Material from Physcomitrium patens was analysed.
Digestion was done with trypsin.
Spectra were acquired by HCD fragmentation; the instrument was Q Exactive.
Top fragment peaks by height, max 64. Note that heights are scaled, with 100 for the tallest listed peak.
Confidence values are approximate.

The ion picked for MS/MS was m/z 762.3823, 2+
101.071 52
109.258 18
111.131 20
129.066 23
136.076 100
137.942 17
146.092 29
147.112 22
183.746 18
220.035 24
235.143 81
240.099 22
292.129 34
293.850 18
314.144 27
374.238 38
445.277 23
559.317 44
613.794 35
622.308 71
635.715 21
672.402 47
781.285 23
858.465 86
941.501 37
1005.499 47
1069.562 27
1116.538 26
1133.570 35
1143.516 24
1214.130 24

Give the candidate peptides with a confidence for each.
VYQQM(ox)GEINAGAVK
How sure: secure, 99%
Not ruled out: none

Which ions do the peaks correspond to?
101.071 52 Imm-Q
109.258 18 ?
111.131 20 ?
129.066 23 AG internal
136.076 100 Imm-Y
137.942 17 ?
146.092 29 ?
147.112 22 y1
183.746 18 ?
220.035 24 ?
235.143 81 a2
240.099 22 ?
292.129 34 YQ internal
293.850 18 ?
314.144 27 NAGA internal
374.238 38 y4
445.277 23 y5
559.317 44 y6
613.794 35 ?
622.308 71 y12-H2O(2+)
635.715 21 ?
672.402 47 y7
781.285 23 ?
858.465 86 y9
941.501 37 y10-CH4SO
1005.499 47 y10
1069.562 27 y11-CH4SO
1116.538 26 y11-NH3
1133.570 35 ?
1143.516 24 ?
1214.130 24 ?

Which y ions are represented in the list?
y1, y4, y5, y6, y7, y9 and y10.

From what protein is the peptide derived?
Flotillin-like (LOC112279434, A0A2K1KVH5), residues 413 to 426.

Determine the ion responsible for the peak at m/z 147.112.
m/z 147.112 is labelled y1, which refers to the last residue (K), charge 1+.

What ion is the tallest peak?
For m/z 136.076, the assignment is Imm-Y: the immonium ion of tyrosine.